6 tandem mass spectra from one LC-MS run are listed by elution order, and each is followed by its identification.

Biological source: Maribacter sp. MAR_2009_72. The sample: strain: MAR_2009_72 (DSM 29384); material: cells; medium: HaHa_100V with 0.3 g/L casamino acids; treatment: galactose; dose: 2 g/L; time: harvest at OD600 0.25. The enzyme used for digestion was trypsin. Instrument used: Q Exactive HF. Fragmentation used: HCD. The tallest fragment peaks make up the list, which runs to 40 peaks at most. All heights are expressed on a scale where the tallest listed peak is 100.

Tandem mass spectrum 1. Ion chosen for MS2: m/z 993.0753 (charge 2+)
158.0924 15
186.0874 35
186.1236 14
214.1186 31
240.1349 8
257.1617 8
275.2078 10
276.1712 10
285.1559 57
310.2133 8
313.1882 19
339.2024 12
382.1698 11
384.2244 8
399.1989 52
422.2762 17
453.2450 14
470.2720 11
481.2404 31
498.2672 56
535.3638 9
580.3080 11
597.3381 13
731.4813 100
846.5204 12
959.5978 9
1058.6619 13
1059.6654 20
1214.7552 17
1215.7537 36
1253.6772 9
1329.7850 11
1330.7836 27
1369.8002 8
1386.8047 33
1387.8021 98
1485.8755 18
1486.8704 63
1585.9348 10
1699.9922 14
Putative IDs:
* NAVNVVGN[Deamidated]GVVIDPVIFKK as its M+2 isotope: very likely, 90%
Marked peaks: a2 at 158.0924; b2 at 186.0874; int VN-CO at 186.1236; int VN at 214.1186; a3 at 257.1617; y2 at 275.2078; int FK at 276.1712; b3 at 285.1559; int PVI at 310.2133; int VNV at 313.1882; b4-NH3 at 382.1698; int AVNV at 384.2244; b4 at 399.1989; y3 at 422.2762; a5 at 470.2720; b5-NH3 at 481.2404; b5 at 498.2672; y4 at 535.3638; b6-NH3 at 580.3080; b6 at 597.3381; y6 at 731.4813; y7 at 846.5204; y8 at 959.5978; y9 at 1058.6619; y9 M+1 at 1059.6654; y11 at 1214.7552; y11 M+1 at 1215.7537; y12 at 1329.7850; y12 M+1 at 1330.7836; y13 at 1386.8047; y13 M+1 at 1387.8021; y14 at 1485.8755; y14 M+1 at 1486.8704

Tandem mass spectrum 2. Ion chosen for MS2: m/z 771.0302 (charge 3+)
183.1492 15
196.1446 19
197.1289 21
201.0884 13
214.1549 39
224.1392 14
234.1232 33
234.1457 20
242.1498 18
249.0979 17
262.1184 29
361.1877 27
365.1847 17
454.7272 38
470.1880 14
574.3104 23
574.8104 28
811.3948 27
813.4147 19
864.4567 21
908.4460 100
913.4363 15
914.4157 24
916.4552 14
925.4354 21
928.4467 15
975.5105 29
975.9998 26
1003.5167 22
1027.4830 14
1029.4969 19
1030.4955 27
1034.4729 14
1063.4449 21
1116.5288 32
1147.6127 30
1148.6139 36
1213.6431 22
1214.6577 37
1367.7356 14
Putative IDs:
* QIMSFDDKDISTDYTALMSK as its M+2 isotope: very likely, 90%
Marked peaks: a2 at 214.1549; b2-H2O at 224.1392; y2 at 234.1457; b2 at 242.1498; y3 at 365.1847; y7 at 813.4147; y16++ at 925.4354; y8 at 928.4467; y9 at 1029.4969; y9 M+1 at 1030.4955; y18++ at 1034.4729; b9-NH3 at 1063.4449; y10 at 1116.5288

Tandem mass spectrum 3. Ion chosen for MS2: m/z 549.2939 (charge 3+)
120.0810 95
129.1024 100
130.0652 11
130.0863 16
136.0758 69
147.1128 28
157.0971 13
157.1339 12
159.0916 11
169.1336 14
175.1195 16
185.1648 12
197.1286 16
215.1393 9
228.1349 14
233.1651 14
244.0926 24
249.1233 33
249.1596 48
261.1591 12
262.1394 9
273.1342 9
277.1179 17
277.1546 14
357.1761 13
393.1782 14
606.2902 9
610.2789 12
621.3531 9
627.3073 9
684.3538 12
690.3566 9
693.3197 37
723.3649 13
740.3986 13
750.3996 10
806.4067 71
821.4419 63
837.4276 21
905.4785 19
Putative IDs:
* GVNEINIVISNVMDK as its M+1 isotope: near certain, 99%
Marked peaks: a2 at 129.1024; y1-NH3 at 130.0863; y1 at 147.1128; b2 at 157.0971; int IN at 228.1349; int NE at 244.0926; y2 at 262.1394; int NEI at 357.1761; y3 at 393.1782; y5 at 606.2902; b6-NH3 at 610.2789; b6 at 627.3073; y6 at 693.3197; b7-NH3 at 723.3649; b7 at 740.3986; y7 at 806.4067; b8-H2O at 821.4419; y8 at 905.4785

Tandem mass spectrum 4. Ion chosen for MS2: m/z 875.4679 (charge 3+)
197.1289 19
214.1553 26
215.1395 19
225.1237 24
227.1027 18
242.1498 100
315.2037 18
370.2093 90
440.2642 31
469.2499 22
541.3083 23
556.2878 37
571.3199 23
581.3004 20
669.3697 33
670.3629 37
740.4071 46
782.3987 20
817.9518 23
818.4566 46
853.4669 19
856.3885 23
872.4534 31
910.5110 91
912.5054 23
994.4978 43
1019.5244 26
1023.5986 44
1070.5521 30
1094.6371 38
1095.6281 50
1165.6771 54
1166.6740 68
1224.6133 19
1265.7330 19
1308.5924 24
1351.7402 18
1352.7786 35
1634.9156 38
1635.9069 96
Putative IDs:
* LQQIGTASGMPWSVAALGLAISGHQK as its M+3 isotope: very likely, 90%
Marked peaks: a2 at 214.1553; b2-NH3 at 225.1237; b2 at 242.1498; b3 at 370.2093; y4 at 469.2499; y5 at 556.2878; y6 at 669.3697; y7 at 740.4071; b8-NH3 at 782.3987; y16++ at 817.9518; y16++ M+1 at 818.4566; y9 at 910.5110; y10 at 1023.5986; y11 at 1094.6371; y12 at 1165.6771; y12 M+1 at 1166.6740; y16 at 1634.9156; y16 M+1 at 1635.9069

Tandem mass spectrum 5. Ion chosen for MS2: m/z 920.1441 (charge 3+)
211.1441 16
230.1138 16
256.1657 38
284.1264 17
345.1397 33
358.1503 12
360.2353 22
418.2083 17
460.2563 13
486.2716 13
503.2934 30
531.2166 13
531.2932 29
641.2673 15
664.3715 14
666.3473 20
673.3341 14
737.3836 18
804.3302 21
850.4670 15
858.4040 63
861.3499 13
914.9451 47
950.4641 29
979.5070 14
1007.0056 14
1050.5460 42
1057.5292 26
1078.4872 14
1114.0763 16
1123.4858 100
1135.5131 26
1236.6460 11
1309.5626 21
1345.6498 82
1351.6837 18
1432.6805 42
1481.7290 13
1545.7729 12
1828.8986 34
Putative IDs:
* AALAGFITIAPDALSPLGGYPGNDDKGR as its M+1 isotope: very likely, 90%
Marked peaks: int PL at 211.1441; b3 at 256.1657; int APD at 284.1264; y3 at 360.2353; b6 at 531.2932; y13++ at 673.3341; y8 at 858.4040; y18++ at 914.9451; y19++ at 950.4641; y20++ at 1007.0056; y21++ at 1057.5292; y10 at 1078.4872; y22++ at 1114.0763; y11 at 1135.5131; y13 at 1345.6498; y14 at 1432.6805; y15 at 1545.7729; y18 at 1828.8986

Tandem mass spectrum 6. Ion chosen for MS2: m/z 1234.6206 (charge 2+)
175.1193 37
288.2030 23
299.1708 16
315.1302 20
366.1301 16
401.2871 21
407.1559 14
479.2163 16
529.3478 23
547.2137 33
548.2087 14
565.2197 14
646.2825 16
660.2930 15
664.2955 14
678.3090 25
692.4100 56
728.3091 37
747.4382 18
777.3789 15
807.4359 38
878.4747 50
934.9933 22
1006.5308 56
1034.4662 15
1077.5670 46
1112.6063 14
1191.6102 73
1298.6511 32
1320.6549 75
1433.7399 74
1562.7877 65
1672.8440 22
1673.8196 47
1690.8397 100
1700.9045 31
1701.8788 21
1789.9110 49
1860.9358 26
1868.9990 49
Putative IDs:
* LSYDQAVQELENAQADYQIIR as its M+1 isotope: very likely, 90%
Marked peaks: y1 at 175.1193; y2 at 288.2030; int QAV at 299.1708; int DQA at 315.1302; int SYD at 366.1301; y3 at 401.2871; int YDQ at 407.1559; b4 at 479.2163; y4 at 529.3478; b6-H2O at 660.2930; b6 at 678.3090; y5 at 692.4100; b7 at 777.3789; y6 at 807.4359; y7 at 878.4747; y8 at 1006.5308; y9 at 1077.5670; y10 at 1191.6102; y11 at 1320.6549; y12 at 1433.7399; y13 at 1562.7877; y14-H2O at 1672.8440; y14-NH3 at 1673.8196; y14 at 1690.8397; y15 at 1789.9110; y16 at 1860.9358